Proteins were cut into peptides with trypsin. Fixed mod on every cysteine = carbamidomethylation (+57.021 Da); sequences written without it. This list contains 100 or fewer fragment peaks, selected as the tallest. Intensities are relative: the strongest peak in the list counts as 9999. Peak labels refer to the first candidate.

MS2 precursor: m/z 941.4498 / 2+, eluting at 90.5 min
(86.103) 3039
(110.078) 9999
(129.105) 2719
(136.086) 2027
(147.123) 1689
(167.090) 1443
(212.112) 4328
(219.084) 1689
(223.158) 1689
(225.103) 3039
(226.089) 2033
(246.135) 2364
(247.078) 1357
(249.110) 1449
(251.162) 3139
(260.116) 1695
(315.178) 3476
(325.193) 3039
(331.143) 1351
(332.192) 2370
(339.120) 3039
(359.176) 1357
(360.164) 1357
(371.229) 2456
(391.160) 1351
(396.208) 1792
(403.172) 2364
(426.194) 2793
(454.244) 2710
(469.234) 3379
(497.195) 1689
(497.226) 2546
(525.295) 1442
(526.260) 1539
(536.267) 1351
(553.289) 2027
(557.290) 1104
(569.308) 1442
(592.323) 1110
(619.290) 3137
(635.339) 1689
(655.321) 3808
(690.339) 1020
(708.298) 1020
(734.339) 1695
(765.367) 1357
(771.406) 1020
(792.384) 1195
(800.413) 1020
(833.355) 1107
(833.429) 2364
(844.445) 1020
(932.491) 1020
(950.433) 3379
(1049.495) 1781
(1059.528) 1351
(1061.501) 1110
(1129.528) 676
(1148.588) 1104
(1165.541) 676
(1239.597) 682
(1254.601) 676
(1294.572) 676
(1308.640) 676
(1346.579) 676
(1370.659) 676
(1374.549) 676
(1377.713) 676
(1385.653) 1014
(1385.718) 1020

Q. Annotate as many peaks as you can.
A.
  332.192 y3 +NAK
  734.339 y6 +CLE
  833.429 y7 +V
  932.491 y8 +V
  1061.501 y9 +E
  1385.718 y12 +PNL
  247.078 b2 +MD
  360.164 b3 +I
  497.226 b4 +H
  708.298 b6 +PN
  950.433 b8 +LE
  1049.495 b9 +V
  1148.588 b10 +V
  1308.640 b11 +C
  129.105 y1-H2O
  315.178 y3-NH3
  557.290 y5-NH3
  219.084 a2
  325.193 int PNL
  359.176 int VVC
  403.172 int CLE

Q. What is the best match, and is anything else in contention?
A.
1) MDIHPNLEVVCLENAK, high

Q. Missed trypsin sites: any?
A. Count: 0.

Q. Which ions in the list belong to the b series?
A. b2, b3, b4, b6, b8, b9, b10 and b11.

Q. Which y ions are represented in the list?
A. y3, y6, y7, y8, y9 and y12.